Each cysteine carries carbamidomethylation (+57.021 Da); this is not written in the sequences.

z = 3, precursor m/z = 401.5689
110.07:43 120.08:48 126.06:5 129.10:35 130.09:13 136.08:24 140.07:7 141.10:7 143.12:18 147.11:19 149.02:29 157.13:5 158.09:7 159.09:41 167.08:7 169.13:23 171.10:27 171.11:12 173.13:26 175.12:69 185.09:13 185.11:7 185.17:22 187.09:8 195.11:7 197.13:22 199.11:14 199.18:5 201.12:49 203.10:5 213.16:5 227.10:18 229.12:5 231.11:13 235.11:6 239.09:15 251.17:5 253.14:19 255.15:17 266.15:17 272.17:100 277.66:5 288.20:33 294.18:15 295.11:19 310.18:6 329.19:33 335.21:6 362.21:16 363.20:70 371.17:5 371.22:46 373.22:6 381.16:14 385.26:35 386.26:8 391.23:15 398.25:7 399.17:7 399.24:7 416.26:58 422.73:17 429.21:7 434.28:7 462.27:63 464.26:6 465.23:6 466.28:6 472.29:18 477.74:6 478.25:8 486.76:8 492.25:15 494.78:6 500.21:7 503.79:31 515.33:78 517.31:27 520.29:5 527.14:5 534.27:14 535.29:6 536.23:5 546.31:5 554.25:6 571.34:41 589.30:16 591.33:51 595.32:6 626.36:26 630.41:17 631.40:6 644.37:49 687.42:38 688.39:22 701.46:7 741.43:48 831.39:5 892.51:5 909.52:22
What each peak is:
y1 +R	175.12
y2 +I	288.20
y3 +Q	416.26
y4 +V	515.33
y5 +E	644.37
y6 +P	741.43
y6^2+	371.22
y8 +PA	909.52
y9^2+ +P	503.79
b2 +VP	197.13
b3 +P	294.18
b4 +P	391.23
b5 +A	462.27
y1-NH3	158.09
y3-H2O	398.25
y3-NH3	399.24
y5-H2O	626.36
y6-H2O^2+	362.21
y9-H2O^2+	494.78
a2	169.13
a5	434.28
PPA internal	266.15
PPPA internal	363.20
PPAPE internal	492.25
PPPAPE internal	589.30
Possible identities:
  VPPPAPEVQIR (prob. 99%)
Mods: none
Theoretical neutral mass: 1201.6819 Da
Share of listed intensity explained: 39%
Protein match: BRISC and BRCA1-A complex member 1 (BABAM1, Q9NWV8)
Location: 75-85
Taxon: Homo sapiens
Measured neutral mass: 1201.685 Da
Residues whose order the peaks leave open: V1-P2

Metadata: The sample was obtained from Homo sapiens. The technique used to fragment the peptides was HCD.